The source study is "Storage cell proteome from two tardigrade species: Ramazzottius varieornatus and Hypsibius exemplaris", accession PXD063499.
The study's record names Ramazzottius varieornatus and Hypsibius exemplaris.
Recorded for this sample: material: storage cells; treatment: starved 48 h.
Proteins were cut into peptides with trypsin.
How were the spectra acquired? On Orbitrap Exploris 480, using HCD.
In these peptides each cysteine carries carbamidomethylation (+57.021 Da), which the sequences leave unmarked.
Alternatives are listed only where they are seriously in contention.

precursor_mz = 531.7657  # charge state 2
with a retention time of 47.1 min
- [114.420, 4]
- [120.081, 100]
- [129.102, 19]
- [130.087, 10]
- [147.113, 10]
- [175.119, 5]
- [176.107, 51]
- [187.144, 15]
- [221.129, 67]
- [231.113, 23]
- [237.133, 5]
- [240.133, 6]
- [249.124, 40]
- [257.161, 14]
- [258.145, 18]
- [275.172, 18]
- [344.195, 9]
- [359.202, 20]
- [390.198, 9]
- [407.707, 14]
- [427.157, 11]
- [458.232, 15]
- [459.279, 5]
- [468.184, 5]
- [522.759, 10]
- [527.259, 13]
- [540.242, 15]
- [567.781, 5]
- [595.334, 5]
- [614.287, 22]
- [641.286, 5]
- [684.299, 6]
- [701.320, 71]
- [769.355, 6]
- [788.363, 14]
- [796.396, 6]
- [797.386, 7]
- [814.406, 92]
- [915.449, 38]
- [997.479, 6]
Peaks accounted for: y1 +K (147.113) | y2 +Q (275.172) | y3 +D (390.198) | y4 +H (527.259) | y5 +S (614.287) | y6 +S (701.320) | y7 +L (814.406) | y7^2 (407.707) | y8 +T (915.449) | y8^2 (458.232) | b2 +FT (249.124) | b7 (788.363) | y1-H2O (129.102) | y1-NH3 (130.087) | y2-H2O (257.161) | y2-NH3 (258.145) | y6-NH3 (684.299) | y7-H2O (796.396) | y7-NH3 (797.386) | b2-H2O (231.113) | b3-H2O (344.195) | a2 (221.129) | p-H2O^2 (522.759) | internal SSHD (427.157) | internal SHDQ (468.184) | F immonium (120.081)
Peptide: FTLSSHDQK
Probability correct: 99%
Not ruled out: none
PTMs: none | Theoretical neutral mass: 1061.5142 Da | Cleavages seen: 8 of 8 | Species: Ramazzottius varieornatus | Measured neutral mass: 1061.517 Da